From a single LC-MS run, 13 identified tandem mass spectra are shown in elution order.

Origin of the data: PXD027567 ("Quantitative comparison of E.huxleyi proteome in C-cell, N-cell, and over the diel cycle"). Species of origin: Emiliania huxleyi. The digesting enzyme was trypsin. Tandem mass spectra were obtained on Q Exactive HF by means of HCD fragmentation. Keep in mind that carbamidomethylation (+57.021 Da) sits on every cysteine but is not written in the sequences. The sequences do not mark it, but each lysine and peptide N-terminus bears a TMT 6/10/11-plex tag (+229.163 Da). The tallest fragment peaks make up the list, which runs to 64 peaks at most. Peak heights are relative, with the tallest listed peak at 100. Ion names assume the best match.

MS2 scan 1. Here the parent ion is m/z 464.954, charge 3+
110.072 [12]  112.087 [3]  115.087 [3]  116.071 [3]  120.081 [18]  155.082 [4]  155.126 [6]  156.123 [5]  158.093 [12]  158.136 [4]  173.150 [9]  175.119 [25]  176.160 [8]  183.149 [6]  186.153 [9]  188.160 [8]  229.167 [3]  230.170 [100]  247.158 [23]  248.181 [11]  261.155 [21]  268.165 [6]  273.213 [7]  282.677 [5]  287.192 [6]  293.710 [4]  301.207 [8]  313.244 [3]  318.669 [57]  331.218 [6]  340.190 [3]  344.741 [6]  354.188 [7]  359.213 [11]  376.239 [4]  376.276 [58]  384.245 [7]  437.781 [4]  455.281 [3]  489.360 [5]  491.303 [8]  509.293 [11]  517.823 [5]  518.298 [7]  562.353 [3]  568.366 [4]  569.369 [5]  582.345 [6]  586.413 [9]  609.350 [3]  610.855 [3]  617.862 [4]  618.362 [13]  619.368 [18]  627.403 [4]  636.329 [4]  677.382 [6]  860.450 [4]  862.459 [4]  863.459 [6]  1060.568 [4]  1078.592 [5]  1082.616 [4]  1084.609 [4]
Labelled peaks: 376.28 y1+, 489.36 y2+, 586.41 y3+, 293.71 y3++, 287.19 b1+, 384.25 b2+, 261.16 b3++, 636.33 b4+, 318.67 b4++, 354.19 b5++, 268.17 int. AVP, 110.07 immonium H, 230.17 intact tag
Candidate: GPHDAVPIK via the M+1 peak, probability 99%
Intensity explained: 46%
Bonds covered: 8 of 8
Protein match: Costars domain-containing protein (EHUX00137_LOCUS5766, R1DVY4)
Location: 256-264
Species: Emiliania huxleyi

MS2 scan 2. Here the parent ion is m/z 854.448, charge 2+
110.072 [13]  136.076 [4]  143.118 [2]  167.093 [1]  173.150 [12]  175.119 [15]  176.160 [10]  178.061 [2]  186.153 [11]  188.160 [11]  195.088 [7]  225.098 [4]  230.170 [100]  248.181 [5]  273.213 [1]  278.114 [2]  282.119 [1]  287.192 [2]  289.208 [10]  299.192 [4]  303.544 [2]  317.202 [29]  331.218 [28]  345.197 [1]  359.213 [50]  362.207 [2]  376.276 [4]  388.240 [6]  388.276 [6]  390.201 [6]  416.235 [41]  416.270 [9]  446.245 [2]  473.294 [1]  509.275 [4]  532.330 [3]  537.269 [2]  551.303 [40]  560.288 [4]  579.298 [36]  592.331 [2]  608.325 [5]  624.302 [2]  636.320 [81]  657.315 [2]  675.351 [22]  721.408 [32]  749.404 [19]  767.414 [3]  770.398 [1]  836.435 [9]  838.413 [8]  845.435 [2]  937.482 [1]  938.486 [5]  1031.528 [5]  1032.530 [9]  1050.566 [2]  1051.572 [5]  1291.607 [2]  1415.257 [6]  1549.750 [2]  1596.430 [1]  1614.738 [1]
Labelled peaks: 175.12 y1+, 1031.53 y9+, 317.20 b1+, 416.27 b2+, 473.29 b3+, 675.35 b5+, 838.41 b6+, 937.48 b7+, 1050.57 b8+, 289.21 a1+, 388.28 a2+, 110.07 immonium H, 136.08 immonium Y, 230.17 intact tag, 938.49 b7+ isotope, 1032.53 y9+ isotope, 1051.57 b8+ isotope
Candidate: SVGSDYVLAGHSER via the M+2 peak, probability 99%
Intensity explained: 34%
Bonds covered: 8 of 13
Protein match: Triosephosphate isomerase (TIM, R1CNI7)
Location: 86-99
Species: Emiliania huxleyi

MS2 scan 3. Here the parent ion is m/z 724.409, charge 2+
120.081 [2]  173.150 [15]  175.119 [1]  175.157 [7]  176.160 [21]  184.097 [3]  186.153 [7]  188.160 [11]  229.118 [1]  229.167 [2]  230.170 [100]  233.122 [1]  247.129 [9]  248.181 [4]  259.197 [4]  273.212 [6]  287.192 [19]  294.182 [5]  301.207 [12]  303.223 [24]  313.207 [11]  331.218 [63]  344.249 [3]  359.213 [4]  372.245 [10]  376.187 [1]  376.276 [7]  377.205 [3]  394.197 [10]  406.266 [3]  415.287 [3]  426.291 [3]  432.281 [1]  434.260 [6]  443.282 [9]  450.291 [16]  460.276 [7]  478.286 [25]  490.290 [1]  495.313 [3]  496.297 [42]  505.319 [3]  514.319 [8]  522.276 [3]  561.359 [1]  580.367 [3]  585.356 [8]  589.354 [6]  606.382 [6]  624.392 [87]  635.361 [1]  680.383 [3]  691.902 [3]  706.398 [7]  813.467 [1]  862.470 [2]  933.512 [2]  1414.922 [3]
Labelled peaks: 376.28 y1+, 505.32 y2+, 862.47 y5+, 933.51 y6+, 301.21 b1+, 372.25 b2+, 443.28 b3+, 514.32 b4+, 585.36 b5+, 813.47 b7+, 273.21 a1+, 344.25 a2+, 415.29 a3+, 230.17 intact tag
Candidate: AAAAAVEEEK via the M+1 peak, probability 85%; something unlisted, probability 15%
Intensity explained: 28%
Bonds covered: 8 of 9

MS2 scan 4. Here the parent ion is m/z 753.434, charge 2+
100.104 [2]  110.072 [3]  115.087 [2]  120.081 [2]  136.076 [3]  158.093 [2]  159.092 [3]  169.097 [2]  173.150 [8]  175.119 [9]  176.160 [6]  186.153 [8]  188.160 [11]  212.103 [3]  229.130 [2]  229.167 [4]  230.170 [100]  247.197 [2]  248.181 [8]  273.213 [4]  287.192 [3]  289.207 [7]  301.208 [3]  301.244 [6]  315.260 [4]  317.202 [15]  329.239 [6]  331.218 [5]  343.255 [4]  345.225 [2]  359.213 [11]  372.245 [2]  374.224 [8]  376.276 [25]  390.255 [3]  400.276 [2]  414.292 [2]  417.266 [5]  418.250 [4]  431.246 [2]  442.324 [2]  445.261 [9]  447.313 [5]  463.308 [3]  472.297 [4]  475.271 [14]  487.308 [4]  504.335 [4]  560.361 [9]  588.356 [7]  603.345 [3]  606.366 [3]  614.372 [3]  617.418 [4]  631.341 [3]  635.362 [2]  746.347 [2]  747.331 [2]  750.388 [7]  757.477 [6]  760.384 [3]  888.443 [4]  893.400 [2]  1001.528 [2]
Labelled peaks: 376.28 y1+, 504.34 y2+, 617.42 y3+, 317.20 b1+, 374.22 b2+, 445.26 b3+, 631.34 b4+, 760.38 b5+, 888.44 b6+, 1001.53 b7+, 487.31 y2-NH3+, 289.21 a1+, 417.27 a3+, 603.35 a4+, 159.09 immonium W, 230.17 intact tag
Candidate: SGAWEQLQK via the M+1 peak, probability 99%
Intensity explained: 49%
Bonds covered: 8 of 8

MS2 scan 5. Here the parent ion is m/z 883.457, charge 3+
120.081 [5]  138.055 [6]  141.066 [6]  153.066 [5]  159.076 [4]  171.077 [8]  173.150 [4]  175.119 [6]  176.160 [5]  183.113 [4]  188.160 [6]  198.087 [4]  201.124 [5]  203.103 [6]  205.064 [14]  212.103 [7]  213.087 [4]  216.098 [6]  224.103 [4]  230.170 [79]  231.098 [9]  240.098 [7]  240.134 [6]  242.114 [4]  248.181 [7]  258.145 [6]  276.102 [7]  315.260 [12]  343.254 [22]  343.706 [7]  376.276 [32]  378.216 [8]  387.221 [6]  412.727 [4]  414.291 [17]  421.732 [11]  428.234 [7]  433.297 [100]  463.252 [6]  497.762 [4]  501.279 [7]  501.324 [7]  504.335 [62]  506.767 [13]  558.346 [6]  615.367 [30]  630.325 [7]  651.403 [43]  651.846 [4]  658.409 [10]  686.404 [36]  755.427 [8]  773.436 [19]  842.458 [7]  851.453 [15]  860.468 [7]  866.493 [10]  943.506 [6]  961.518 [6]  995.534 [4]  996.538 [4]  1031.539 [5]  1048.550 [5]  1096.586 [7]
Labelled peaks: 376.28 y1+, 433.30 y2+, 504.34 y3+, 651.40 y4+, 866.49 y6+, 995.53 y7+, 1096.59 y8+, 343.25 b1+, 414.29 b2+, 501.32 b3+, 558.35 b4+, 615.37 b5+, 686.40 b6+, 773.44 b7+, 860.47 b8+, 961.52 b9+, 1048.55 b10+, 755.43 b7-H2O+, 842.46 b8-H2O+, 943.51 b9-H2O+, 315.26 a1+, 658.41 a6+, 141.07 int. AS-H2O, 159.08 int. AS, 183.11 int. VT-H2O, 198.09 int. SQ-H2O, 201.12 int. VT, 203.10 int. TE-CO, 205.06 int. M[Oxidation]G, 213.09 int. TE-H2O, 216.10 int. SQ, 231.10 int. TE, 240.13 int. GVT-H2O, 258.15 int. GVT, 276.10 int. AM[Oxidation]G, 120.08 immonium F, 230.17 intact tag, 996.54 y7+ isotope
Candidate: IASGGASSTSAM[Oxidation]GAGVTESQFAGK via the M+2 peak, probability 99%
Intensity explained: 78%
Bonds covered: 17 of 23
Protein match: Isocitrate lyase (ICL1, R1C144)
Location: 544-567
Species: Emiliania huxleyi

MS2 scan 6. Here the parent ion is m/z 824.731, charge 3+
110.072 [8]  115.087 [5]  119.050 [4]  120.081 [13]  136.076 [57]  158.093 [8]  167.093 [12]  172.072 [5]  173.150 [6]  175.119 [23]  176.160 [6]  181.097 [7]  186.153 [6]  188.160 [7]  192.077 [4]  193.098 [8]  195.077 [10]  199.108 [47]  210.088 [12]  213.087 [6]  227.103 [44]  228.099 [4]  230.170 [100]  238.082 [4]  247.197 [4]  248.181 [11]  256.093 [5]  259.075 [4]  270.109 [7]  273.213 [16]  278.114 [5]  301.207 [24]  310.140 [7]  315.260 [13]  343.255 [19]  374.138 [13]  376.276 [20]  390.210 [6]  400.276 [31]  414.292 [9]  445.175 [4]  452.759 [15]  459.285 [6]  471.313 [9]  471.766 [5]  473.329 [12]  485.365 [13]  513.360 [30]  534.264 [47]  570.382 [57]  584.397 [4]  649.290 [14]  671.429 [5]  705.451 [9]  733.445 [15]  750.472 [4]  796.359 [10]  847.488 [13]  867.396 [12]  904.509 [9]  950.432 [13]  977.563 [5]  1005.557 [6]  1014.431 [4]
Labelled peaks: 175.12 y1+, 390.21 y3+, 534.26 y5+, 649.29 y6+, 796.36 y7+, 867.40 y8+, 1014.43 y9+, 343.26 b1+, 400.28 b2+, 513.36 b3+, 570.38 b4+, 733.45 b5+, 847.49 b6+, 904.51 b7+, 1005.56 b8+, 158.09 y1-NH3+, 950.43 y9-CH4SO+, 315.26 a1+, 485.37 a3+, 705.45 a5+, 977.56 a8+, 172.07 int. NG, 181.10 int. TP-H2O, 199.11 int. TP, 227.10 int. PE, 278.11 int. YN, 374.14 int. PEM[Oxidation], 445.18 int. PEM[Oxidation]A, 120.08 immonium F, 136.08 immonium Y, 230.17 intact tag
Candidate: LGLGYNGTPEPEM[Oxidation]AFDGSSQR via the M+1 peak, probability 99%
Intensity explained: 71%
Bonds covered: 15 of 20

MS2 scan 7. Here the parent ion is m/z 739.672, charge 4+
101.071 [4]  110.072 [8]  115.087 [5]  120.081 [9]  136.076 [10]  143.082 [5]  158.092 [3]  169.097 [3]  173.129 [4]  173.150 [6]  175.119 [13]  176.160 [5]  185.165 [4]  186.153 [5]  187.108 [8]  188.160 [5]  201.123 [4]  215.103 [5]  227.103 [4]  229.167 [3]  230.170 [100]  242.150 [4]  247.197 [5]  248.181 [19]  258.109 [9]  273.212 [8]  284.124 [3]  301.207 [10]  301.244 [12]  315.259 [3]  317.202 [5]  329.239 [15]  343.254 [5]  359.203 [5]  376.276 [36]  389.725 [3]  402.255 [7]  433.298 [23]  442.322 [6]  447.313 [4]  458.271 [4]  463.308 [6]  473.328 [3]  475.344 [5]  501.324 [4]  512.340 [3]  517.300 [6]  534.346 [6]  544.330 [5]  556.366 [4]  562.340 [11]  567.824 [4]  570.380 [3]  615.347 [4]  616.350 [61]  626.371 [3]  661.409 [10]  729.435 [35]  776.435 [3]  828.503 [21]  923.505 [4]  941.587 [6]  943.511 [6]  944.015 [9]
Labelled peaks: 376.28 y1+, 433.30 y2+, 562.34 y3+, 661.41 y4+, 776.44 y5+, 923.51 y6+, 943.51 y13++, 301.21 b1+, 402.26 b2+, 501.32 b3+, 616.35 b4+, 729.44 b5+, 828.50 b6+, 941.59 b7+, 544.33 y3-H2O+, 273.21 a1+, 473.33 a3+, 173.13 int. TV-CO, 187.11 int. VD-CO, 201.12 int. TV, 215.10 int. VD, 242.15 int. LQ, 512.34 int. PGK, 101.07 immonium Q, 110.07 immonium H, 120.08 immonium F, 230.17 intact tag, 944.02 y13++ isotope
Candidate: ATVDLVLQPGKEHGQFDVEGK via the M+1 peak, probability 99%
Intensity explained: 66%
Bonds covered: 14 of 20
Protein match: peptidylprolyl isomerase (EMIHUDRAFT_440955, R1F9L9)
Location: 195-215
Species: Emiliania huxleyi

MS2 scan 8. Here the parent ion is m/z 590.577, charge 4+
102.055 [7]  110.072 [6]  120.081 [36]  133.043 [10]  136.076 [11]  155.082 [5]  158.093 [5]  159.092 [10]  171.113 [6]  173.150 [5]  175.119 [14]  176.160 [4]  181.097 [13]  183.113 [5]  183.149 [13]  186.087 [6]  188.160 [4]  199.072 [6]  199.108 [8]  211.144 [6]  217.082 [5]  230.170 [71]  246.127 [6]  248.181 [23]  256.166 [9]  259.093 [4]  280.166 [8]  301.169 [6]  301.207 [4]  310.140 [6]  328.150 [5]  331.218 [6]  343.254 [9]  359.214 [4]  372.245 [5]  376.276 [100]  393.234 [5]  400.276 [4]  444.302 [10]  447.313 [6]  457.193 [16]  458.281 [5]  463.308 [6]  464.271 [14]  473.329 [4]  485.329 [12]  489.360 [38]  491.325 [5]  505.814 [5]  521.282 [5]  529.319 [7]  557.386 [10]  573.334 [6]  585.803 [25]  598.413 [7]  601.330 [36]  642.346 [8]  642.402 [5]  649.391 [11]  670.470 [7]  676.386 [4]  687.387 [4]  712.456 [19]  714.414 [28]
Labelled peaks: 376.28 y1+, 489.36 y2+, 649.39 y3+, 393.23 b1+, 464.27 b2+, 601.33 b3+, 301.17 b3++, 714.41 b4+, 521.28 b7++, 585.80 b8++, 642.35 b9++, 573.33 a3+, 310.14 int. PTE-H2O, 328.15 int. PTE, 457.19 int. PTEE, 102.06 immonium E, 110.07 immonium H, 133.04 immonium C(cam), 136.08 immonium Y, 230.17 intact tag
Candidate: YAHIPTEEIPLSECLK via the M+1 peak, probability 99%
Intensity explained: 54%
Bonds covered: 10 of 15
Protein match: Phosphoglycerate mutase (EMIHUDRAFT_456563, R1EV79)
Location: 181-196
Species: Emiliania huxleyi

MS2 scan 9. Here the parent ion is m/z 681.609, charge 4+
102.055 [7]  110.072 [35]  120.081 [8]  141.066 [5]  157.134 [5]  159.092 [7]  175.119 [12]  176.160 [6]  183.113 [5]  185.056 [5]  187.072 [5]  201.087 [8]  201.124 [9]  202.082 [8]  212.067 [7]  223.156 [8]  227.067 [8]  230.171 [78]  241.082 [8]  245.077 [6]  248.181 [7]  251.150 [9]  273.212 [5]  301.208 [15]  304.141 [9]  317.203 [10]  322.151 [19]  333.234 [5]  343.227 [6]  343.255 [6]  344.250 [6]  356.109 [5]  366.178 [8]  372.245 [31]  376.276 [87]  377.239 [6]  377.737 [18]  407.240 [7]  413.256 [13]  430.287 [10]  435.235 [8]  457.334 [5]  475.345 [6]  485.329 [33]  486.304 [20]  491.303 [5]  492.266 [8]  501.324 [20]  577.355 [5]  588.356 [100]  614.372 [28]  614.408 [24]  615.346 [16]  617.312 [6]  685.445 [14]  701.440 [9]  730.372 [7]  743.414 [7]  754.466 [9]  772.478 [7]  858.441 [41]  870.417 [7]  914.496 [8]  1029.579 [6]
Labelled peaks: 376.28 y1+, 491.30 y2+, 588.36 y3+, 701.44 y4+, 301.21 b1+, 372.25 b2+, 485.33 b3+, 614.37 b4+, 743.41 b5+, 858.44 b6+, 273.21 a1+, 344.25 a2+, 457.33 a3+, 183.11 int. IS-H2O, 201.12 int. IS, 202.08 int. SN, 223.16 int. HI-CO, 227.07 int. ED-H2O, 245.08 int. ED, 251.15 int. HI, 304.14 int. PSH-H2O, 322.15 int. PSH, 435.24 int. PSHI, 102.06 immonium E, 110.07 immonium H, 159.09 immonium W, 230.17 intact tag
Candidate: AAIEEDISNNIWDPSHIPDK via the M+1 peak, probability 95%
Intensity explained: 64%
Bonds covered: 10 of 19

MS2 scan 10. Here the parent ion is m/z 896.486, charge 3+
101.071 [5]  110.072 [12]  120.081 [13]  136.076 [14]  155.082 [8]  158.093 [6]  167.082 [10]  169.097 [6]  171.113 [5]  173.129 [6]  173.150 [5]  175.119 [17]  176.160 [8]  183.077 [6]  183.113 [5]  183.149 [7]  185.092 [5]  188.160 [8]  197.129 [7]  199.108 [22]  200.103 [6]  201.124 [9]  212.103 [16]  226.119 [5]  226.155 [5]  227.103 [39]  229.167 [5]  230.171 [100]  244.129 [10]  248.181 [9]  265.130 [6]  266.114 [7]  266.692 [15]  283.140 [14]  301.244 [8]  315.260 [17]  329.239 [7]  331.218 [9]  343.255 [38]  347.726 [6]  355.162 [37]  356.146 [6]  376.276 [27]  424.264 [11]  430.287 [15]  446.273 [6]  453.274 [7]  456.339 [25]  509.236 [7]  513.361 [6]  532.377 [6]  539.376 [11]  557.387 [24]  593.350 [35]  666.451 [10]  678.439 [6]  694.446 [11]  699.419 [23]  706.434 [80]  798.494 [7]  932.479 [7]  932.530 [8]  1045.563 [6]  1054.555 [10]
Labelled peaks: 175.12 y1+, 446.27 y4+, 699.42 y7+, 1054.56 y10+, 331.22 b1+, 430.29 b2+, 593.35 b3+, 706.43 b4+, 932.53 b6+, 158.09 y1-NH3+, 932.48 y18-H2O++, 678.44 a4+, 226.12 int. GVS-H2O, 244.13 int. GVS, 355.16 int. PEQ, 356.15 int. PEE, 101.07 immonium Q, 136.08 immonium Y, 230.17 intact tag
Candidate: TVYLPEQATVALDPEEPGVSALR via the M+3 peak, probability 85%; something unlisted, probability 15%
Intensity explained: 44%
Bonds covered: 9 of 22

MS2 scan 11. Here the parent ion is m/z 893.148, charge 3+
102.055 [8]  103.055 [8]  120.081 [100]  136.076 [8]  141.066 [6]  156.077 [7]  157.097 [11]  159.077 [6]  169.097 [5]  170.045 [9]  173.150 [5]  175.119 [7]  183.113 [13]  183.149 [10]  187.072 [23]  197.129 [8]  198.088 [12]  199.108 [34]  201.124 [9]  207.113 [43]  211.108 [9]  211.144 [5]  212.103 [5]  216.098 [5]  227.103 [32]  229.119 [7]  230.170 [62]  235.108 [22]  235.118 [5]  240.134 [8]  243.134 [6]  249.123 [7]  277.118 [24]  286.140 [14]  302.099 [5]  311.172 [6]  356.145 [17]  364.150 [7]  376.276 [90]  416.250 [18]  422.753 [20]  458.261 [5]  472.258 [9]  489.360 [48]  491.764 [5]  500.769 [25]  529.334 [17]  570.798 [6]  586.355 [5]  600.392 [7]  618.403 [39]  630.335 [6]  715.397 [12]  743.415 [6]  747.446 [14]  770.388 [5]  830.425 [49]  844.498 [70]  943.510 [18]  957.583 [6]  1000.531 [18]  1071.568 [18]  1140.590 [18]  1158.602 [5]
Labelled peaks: 376.28 y1+, 489.36 y2+, 618.40 y3+, 747.45 y4+, 844.50 y5+, 422.75 y5++, 957.58 y6+, 416.25 b1+, 529.33 b2+, 586.36 b3+, 715.40 b4+, 830.43 b5+, 943.51 b6+, 1000.53 b7+, 1071.57 b8+, 1158.60 b9+, 600.39 y3-H2O+, 1140.59 b9-H2O+, 141.07 int. AS-H2O, 157.10 int. VG, 159.08 int. AS, 183.15 int. IP-CO, 187.07 int. GE, 198.09 int. GAS-H2O, 199.11 int. PE-CO, 201.12 int. DL-CO, 207.11 int. SF-CO, 211.14 int. IP, 216.10 int. GAS, 227.10 int. PE, 229.12 int. DL, 235.11 int. SF, 243.13 int. EI, 249.12 int. FE-CO, 277.12 int. FE, 286.14 int. DLG, 302.10 int. GED, 356.15 int. PEE, 364.15 int. SFE, 102.06 immonium E, 120.08 immonium F, 230.17 intact tag
Candidate: WLGEDLGASFEVGEIPEELK via the M+1 peak, probability 99%
Intensity explained: 85%
Bonds covered: 15 of 19
Protein match: Tr-type G domain-containing protein (EHUX00137_LOCUS10795, A0A7S3RYX1)
Location: 263-282
Species: Emiliania huxleyi

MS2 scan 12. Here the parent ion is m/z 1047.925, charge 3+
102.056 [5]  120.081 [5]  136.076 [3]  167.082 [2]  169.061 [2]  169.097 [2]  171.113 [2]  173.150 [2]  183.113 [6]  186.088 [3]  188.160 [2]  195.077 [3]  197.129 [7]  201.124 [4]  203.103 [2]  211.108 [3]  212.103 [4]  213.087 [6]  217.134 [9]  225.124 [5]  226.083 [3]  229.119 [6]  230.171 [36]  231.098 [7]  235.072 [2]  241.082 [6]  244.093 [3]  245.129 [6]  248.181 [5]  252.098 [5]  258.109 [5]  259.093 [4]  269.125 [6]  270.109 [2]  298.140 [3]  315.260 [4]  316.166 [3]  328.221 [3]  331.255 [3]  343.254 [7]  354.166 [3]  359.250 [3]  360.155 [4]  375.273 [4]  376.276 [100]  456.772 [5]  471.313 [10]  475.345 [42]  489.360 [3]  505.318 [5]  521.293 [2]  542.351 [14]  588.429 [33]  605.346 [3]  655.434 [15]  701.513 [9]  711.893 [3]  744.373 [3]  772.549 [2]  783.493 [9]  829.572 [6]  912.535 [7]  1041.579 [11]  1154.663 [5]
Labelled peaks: 376.28 y1+, 475.35 y2+, 588.43 y3+, 701.51 y4+, 772.55 y5+, 829.57 y6+, 343.25 b1+, 471.31 b2+, 542.35 b3+, 655.43 b4+, 783.49 b5+, 912.54 b6+, 1041.58 b7+, 1154.66 b8+, 359.25 y1-NH3+, 315.26 a1+, 171.11 int. LG, 186.09 int. GQ, 201.12 int. EV-CO, 203.10 int. TE-CO, 211.11 int. EV-H2O, 213.09 int. TE-H2O, 226.08 int. NE-H2O, 229.12 int. EV, 231.10 int. TE, 241.08 int. EE-H2O, 244.09 int. NE, 258.11 int. QE, 259.09 int. EE, 102.06 immonium E, 230.17 intact tag
Candidate: IQALQEELGQTEVEVATNEGAILVK via the M+1 peak, probability 99%
Intensity explained: 75%
Bonds covered: 14 of 24
Protein match: Nucleoid-associated protein (EHUX00137_LOCUS23690, A0A7S3SMZ7)
Location: 107-131
Species: Emiliania huxleyi

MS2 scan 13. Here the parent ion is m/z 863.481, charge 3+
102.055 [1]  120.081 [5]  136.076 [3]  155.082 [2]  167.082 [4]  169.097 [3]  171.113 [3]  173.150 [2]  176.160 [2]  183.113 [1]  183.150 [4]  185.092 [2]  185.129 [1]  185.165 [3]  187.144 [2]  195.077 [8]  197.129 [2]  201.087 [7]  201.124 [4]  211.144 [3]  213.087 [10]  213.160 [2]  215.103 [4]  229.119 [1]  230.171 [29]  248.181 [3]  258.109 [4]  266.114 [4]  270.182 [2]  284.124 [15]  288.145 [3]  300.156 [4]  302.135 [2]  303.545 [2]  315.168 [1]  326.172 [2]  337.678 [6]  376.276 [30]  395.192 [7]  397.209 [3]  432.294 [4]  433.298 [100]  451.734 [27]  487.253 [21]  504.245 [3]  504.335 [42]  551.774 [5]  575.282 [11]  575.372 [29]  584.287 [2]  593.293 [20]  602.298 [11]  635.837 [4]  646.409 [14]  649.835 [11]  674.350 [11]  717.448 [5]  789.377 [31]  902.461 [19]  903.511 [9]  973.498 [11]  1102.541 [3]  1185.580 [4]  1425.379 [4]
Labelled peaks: 376.28 y1+, 433.30 y2+, 504.34 y3+, 575.37 y4+, 646.41 y5+, 717.45 y6+, 903.51 y8+, 504.25 b2+, 575.28 b3+, 674.35 b4+, 789.38 b5+, 902.46 b6+, 973.50 b7+, 1102.54 b8+, 1185.58 b9-H2O+, 171.11 int. AV, 185.13 int. LA, 185.17 int. LV-CO, 201.09 int. AE, 201.12 int. DL-CO, 213.16 int. LV, 215.10 int. VD, 229.12 int. DL, 258.11 int. GEA, 270.18 int. LVG, 284.12 int. AET-H2O, 300.16 int. DLA, 302.14 int. AET, 102.06 immonium E, 230.17 intact tag
Candidate: CNAVDLAETLVGVLGEAAAAGK via the M+1 peak, probability 99%
Intensity explained: 68%
Bonds covered: 14 of 21